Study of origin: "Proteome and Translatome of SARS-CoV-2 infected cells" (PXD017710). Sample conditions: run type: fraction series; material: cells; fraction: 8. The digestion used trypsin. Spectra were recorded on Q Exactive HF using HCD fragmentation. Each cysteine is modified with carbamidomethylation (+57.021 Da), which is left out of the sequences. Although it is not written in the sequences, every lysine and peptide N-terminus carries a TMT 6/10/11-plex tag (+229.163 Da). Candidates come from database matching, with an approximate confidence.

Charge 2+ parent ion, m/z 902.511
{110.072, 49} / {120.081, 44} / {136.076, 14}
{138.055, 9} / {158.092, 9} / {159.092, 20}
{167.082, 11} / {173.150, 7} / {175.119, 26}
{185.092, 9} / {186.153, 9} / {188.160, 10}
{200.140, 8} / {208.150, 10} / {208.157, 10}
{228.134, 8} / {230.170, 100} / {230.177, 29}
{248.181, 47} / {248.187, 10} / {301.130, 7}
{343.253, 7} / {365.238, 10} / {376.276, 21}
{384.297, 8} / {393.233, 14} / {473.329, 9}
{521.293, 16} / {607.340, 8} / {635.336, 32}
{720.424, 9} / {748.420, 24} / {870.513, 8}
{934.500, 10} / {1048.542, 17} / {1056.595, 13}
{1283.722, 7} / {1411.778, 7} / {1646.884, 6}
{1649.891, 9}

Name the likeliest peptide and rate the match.
YQNIWNINLQLR, probability 99%

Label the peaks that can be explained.
  136.076 immonium Y
  158.092 y1-NH3
  159.092 immonium W
  175.119 y1
  230.170 intact tag
  365.238 a1
  393.233 b1
  521.293 b2
  607.340 a3
  635.336 b3
  720.424 a4
  748.420 b4
  870.513 y7
  934.500 b5
  1048.542 b6
  1056.595 y8
  1283.722 y10
  1411.778 y11

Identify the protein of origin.
Glutathione S-transferase kappa 1 (GSTK1, Q9Y2Q3), residues 29 to 40.

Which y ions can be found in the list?
y1, y7, y8, y10 and y11.